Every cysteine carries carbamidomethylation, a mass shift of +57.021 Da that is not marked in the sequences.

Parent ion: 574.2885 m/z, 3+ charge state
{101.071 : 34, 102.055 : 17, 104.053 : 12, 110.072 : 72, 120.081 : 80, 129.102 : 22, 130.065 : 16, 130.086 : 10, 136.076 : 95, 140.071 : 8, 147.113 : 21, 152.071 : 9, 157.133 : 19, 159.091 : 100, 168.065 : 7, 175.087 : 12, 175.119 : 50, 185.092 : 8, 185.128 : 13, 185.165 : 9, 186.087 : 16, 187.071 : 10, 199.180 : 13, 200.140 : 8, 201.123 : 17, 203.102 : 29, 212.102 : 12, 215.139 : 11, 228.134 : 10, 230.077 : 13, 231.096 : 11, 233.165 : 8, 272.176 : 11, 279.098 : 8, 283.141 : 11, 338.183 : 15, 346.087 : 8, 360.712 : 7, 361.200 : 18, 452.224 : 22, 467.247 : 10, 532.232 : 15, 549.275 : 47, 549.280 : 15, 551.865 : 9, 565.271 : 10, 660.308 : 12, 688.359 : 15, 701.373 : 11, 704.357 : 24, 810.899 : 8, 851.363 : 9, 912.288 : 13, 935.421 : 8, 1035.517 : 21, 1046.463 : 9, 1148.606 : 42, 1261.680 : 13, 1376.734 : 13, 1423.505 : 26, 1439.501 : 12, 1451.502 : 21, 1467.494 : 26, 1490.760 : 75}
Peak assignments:
* 120.081 = imm(F)
* 1490.760 = y12
* 175.119 = y1
* 1148.606 = y9
* 203.102 = a2
* 1035.517 = y8
* 102.055 = imm(E)
* 688.359 = y11++
* 1261.680 = y10
* 231.096 = b2
* 360.712 = y5++
Interpretation: TEDNLIAEDEFLRR 0.99
Molecular formula: C73H117N21O27 | Monoisotopic mass: 1719.8428 Da | Mass error: +0.5 ppm | Matched intensity: 27% | Bond coverage: 7 of 13 | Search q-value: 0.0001 | From protein: Splicing factor 3A subunit 1 isoform X1 (sf3a1, A0AC58G8E2) | Organism: Danio rerio

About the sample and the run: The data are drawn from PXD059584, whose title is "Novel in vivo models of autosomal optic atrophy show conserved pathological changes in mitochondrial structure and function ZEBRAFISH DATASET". Species: Danio rerio. Sample details: material: larval heads. The peptides result from digestion with trypsin. The peptides were measured on Q Exactive. Peaks come from MaxQuant's processed lists, in which most multiply charged fragments are given as 1+.